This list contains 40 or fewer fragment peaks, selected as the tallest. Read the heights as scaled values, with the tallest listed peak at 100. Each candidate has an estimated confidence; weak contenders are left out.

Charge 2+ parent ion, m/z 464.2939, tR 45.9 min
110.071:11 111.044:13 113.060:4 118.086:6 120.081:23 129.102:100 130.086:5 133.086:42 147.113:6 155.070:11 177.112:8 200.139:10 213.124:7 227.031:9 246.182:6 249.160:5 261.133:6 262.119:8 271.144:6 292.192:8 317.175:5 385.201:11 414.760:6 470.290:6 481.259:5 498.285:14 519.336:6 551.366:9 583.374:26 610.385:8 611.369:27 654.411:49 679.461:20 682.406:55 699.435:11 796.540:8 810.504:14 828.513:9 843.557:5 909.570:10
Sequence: MPRLIAKV
Certainty: 0.99
Mods: none; Molecular formula: C42H78N12O9S; Calculated mass: 926.5735 Da; Error: -0.3 ppm; Matched intensity: 43%; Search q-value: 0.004; Protein match: Eukaryotic translation initiation factor 5 (EIF5, P55010); Organism: Homo sapiens; Observed mass: 926.573 Da
Peak labels:
* 118.09 = y1
* 246.18 = y2
* 385.20 = b3
* 470.29 = a4
* 481.26 = b4-NH3
* 498.29 = b4
* 551.37 = internal PRLIA
* 583.37 = a5
* 611.37 = b5
* 654.41 = a6
* 679.46 = internal PRLIAK
* 682.41 = b6
* 796.54 = y7
* 810.50 = b7

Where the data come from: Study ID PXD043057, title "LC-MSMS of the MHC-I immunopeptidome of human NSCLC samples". Organism: Homo sapiens. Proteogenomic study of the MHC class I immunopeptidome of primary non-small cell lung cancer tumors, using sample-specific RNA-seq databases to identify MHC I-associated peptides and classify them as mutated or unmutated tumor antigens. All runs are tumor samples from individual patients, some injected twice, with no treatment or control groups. Sample details: material: lung tumor tissue; clinical group: non-small cell lung carcinoma; extract: MHC class I immunoprecipitation (W6/32), eluted peptides. There was no protease digestion in this experiment. For these measurements the instrument was orbitrap.